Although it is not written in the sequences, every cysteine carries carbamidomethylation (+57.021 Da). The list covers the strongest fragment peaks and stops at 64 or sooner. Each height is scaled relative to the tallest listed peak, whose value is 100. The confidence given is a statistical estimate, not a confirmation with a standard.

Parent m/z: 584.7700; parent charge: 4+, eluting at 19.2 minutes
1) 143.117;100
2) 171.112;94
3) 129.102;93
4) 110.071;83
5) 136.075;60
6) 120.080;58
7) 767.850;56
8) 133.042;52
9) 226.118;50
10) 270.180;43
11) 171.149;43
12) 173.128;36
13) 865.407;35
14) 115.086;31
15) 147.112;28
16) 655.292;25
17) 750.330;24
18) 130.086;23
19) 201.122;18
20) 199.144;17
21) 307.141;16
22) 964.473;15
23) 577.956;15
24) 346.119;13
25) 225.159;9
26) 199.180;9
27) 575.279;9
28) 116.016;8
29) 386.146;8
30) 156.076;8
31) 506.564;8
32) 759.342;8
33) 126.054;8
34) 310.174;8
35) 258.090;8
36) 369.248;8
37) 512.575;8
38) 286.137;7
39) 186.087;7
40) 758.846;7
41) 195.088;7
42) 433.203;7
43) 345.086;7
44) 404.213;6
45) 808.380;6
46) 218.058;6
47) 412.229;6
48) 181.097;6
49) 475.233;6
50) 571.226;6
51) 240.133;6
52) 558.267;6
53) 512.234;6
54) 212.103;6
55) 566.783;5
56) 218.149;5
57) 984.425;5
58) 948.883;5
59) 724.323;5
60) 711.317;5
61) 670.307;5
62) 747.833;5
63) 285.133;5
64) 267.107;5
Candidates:
1. AVVVADSCPQCGQVGCVHAGHK, probability 90%
Modified residues: only the fixed ones
Error: -4.7 ppm
Bond coverage: 12 of 21
Protein: Fibulin-2 (FBLN2, P98095)
Protein positions: 124-145
Species: Homo sapiens
Peaks accounted for:
m/z 110.071: immonium H
m/z 129.102: y1-H2O
m/z 130.086: y1-NH3
m/z 133.042: immonium C(cam)
m/z 143.117: a2
m/z 147.112: y1
m/z 171.112: b2
m/z 171.149: VV-CO internal
m/z 186.087: GQ internal
m/z 195.088: GH internal
m/z 199.144: VV internal
m/z 218.058: CG internal
m/z 226.118: PQ internal
m/z 258.090: CP internal
m/z 270.180: b3
m/z 286.137: VAD internal
m/z 346.119: QCG internal
m/z 369.248: b4
m/z 386.146: CPQ internal
m/z 412.229: y4
m/z 433.203: y8++
m/z 512.234: y14+++
m/z 571.226: PQCGQ internal
m/z 575.279: y11++
m/z 655.292: y12++
m/z 759.342: y14-NH3++
m/z 767.850: y14++
m/z 808.380: y7
m/z 865.407: y8
m/z 948.883: y17++
m/z 964.473: y9
m/z 984.425: y18++

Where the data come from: The sample was obtained from Homo sapiens. Sample details: material: urine; clinical group: healthy; extract: protein fraction (ultrafiltration retentate, digested); fraction: fraction 7-9; method: LC-MS/MS, Q Exactive. The peptide ions were fragmented by HCD.